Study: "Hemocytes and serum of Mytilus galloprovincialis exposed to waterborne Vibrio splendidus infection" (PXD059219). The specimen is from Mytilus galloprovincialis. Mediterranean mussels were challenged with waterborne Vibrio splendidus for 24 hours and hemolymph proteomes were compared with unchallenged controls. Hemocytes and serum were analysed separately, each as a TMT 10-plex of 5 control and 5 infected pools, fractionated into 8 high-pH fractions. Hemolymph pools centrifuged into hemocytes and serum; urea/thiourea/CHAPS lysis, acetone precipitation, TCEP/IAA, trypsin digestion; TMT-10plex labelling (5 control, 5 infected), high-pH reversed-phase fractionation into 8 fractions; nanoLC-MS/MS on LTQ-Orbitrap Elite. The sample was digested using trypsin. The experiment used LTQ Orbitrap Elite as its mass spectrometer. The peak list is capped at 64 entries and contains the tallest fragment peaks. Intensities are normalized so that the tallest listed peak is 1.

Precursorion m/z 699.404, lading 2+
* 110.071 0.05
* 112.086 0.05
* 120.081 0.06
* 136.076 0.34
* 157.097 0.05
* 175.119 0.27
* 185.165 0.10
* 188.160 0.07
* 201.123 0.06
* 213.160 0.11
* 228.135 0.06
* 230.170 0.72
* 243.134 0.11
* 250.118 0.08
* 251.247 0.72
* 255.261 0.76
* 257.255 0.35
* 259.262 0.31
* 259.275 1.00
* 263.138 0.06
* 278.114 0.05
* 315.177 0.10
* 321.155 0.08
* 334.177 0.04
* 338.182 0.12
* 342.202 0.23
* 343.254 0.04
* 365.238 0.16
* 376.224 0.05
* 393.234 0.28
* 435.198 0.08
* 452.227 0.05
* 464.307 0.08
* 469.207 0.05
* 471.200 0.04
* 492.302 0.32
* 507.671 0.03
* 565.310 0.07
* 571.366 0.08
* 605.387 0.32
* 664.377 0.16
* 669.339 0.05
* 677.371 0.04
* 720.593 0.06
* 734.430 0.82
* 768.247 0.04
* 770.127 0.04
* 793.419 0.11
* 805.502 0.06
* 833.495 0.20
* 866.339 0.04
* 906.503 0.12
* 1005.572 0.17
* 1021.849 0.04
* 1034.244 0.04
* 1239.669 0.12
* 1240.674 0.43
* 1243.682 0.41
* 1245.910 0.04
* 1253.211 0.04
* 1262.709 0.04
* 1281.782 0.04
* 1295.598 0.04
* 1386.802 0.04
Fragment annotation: 175.119 (y1), 338.182 (y2), 452.227 (y3), 565.310 (y4), 664.377 (y5), 793.419 (y6), 906.503 (y7), 1005.572 (y8), 393.234 (b1), 492.302 (b2), 605.387 (b3), 734.430 (b4), 833.495 (b5), 321.155 (y2-NH3), 435.198 (y3-NH3), 365.238 (a1), 464.307 (a2), 805.502 (a5), 342.202 (internal VLE), 112.086 (imm. R-NH3), 136.076 (imm. Y), 230.170 (cleaved tag)
Rank 1: [+229.1629]-YVLEVLNYR
How sure: high
Mods: a TMT 6/10/11-plex tag on the N-terminus
Calculated monoisotopic mass: 1396.7917 Da
Intensity explained: 45%
Bonds covered: 8 of 8
Taxon: Mytilus galloprovincialis
Stretches of unproven order: none